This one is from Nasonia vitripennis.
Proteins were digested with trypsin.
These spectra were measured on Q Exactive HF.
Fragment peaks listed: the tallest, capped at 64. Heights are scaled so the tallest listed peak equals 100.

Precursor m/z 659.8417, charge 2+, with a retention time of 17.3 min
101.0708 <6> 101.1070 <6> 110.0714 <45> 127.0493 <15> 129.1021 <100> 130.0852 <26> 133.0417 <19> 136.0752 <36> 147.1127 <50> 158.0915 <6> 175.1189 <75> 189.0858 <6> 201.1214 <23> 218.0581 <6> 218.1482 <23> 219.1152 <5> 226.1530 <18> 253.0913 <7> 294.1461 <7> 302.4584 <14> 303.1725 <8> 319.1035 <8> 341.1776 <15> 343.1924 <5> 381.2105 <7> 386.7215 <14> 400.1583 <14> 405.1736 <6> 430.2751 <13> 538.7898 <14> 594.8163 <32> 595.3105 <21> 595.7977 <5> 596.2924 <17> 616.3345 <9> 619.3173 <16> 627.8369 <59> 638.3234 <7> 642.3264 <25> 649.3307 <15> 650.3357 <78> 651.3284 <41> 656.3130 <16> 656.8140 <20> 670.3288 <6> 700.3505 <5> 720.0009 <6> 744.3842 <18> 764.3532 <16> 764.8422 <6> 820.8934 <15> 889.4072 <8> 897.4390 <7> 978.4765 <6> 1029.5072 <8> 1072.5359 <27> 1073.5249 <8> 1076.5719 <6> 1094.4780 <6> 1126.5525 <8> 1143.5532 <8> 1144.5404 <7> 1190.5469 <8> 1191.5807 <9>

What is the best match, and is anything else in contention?
KPDTIDVQQM[Oxidation]K
How sure: 90%
Could also be: none close

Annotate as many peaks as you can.
m/z 101.0708: Q immonium
m/z 101.1070: a1
m/z 129.1021: y1-H2O
m/z 130.0852: y1-NH3
m/z 147.1127: y1
m/z 226.1530: b2
m/z 294.1461: y2
m/z 341.1776: b3
m/z 405.1736: y3-NH3
m/z 595.7977: y10^2
m/z 627.8369: precursor-CH4SO^2
m/z 649.3307: y5
m/z 651.3284: precursor-NH3^2
m/z 670.3288: b6
m/z 764.3532: y6
m/z 978.4765: y8
m/z 1029.5072: y9-CH4SO
m/z 1190.5469: y10